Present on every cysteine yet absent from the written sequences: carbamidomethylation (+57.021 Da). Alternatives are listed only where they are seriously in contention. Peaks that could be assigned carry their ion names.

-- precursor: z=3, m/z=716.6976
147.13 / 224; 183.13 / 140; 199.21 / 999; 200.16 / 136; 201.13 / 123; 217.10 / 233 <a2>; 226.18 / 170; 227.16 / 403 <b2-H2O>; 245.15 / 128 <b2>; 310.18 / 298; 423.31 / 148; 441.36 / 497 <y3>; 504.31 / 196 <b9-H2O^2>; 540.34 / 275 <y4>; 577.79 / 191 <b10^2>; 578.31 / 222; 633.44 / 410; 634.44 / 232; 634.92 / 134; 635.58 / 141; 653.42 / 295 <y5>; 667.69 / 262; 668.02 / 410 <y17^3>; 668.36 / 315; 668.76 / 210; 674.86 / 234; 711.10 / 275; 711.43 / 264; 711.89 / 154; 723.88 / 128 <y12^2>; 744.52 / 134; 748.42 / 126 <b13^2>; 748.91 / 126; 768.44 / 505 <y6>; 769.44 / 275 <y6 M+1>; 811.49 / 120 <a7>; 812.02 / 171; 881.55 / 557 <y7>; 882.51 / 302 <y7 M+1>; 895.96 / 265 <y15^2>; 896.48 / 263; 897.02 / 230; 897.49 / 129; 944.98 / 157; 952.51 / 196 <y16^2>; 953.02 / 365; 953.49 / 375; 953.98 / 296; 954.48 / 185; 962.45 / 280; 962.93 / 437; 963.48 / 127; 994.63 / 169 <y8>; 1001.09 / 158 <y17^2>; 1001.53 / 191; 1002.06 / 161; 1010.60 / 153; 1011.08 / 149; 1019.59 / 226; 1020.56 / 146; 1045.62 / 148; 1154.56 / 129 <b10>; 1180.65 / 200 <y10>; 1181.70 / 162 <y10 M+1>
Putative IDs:
1. FPLSEQHEGEIIDLVHER	secure, 99%
Modified residues: none
Formula: C95H146N26O31
Calculated mass: 2147.0647 Da
Precursor error: +2.9 ppm
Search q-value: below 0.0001
Organism: Nitrosopumilus maritimus
Observed mass: 2147.071 Da
Order not fixed by the main ion series: S4-Q6, H7-E8, G9-E10, H16-R18

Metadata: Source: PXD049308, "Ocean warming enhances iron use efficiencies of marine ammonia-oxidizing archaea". The sample was sourced from Nitrosopumilus maritimus SCM1. Sample details: strain: SCM1; material: whole cells; medium: trace metal clean medium with 1 mM ammonia. The digesting enzyme was trypsin. Tandem mass spectra were obtained on Orbitrap Fusion. Fragment m/z values are accurate only to about 0.5.